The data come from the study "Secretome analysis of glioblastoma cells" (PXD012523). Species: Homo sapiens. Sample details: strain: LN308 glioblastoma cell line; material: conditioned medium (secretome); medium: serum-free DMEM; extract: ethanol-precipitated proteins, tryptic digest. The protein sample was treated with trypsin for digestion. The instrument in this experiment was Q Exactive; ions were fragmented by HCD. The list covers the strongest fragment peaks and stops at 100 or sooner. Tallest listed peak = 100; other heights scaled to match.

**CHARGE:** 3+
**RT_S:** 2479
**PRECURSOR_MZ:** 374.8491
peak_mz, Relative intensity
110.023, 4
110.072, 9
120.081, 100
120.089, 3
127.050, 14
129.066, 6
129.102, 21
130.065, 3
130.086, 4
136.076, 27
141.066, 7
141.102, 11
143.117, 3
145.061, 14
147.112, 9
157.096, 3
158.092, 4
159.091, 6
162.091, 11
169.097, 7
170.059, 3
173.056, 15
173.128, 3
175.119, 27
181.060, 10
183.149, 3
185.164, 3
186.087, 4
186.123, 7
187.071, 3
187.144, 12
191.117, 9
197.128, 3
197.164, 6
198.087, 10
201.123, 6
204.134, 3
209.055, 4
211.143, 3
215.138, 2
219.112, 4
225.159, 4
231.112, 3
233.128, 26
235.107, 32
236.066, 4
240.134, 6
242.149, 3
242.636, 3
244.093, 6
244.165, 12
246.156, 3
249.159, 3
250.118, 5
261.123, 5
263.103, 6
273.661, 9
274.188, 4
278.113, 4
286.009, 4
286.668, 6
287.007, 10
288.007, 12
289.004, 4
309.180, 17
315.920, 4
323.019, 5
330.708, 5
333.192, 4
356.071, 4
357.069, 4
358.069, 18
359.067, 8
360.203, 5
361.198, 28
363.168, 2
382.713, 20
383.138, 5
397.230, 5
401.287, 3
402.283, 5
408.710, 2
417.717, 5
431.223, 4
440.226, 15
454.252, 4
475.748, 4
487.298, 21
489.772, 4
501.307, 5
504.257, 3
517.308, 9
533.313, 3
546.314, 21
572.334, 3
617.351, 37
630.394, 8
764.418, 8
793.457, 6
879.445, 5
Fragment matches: {"y1 +R": 175.119, "y2 +W": 361.198, "y3 +K[+57.0215]": 546.314, "y3++": 273.661, "y4 +A": 617.351, "y4++": 309.180, "y5 +F": 764.418, "y5++": 382.713, "y6 +D": 879.445, "y6++": 440.226, "y7++ +A": 475.748, "y8++ +G": 504.257, "b2 +DG": 173.056, "b3 +A": 244.093, "y1-NH3": 158.092, "y6-H2O++": 431.223, "a2": 145.061, "imm. F": 120.081, "imm. W": 159.091}
Proposed peptide: DGADFAK[+57.0215]WR
Estimated probability: 90%
Modified residues: carbamidomethylation on K7
Elemental formula: C50H71N15O15
Calculated monoisotopic mass: 1121.5254 Da
Explained intensity: 39%
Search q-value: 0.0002
Neutral mass: 1121.525 Da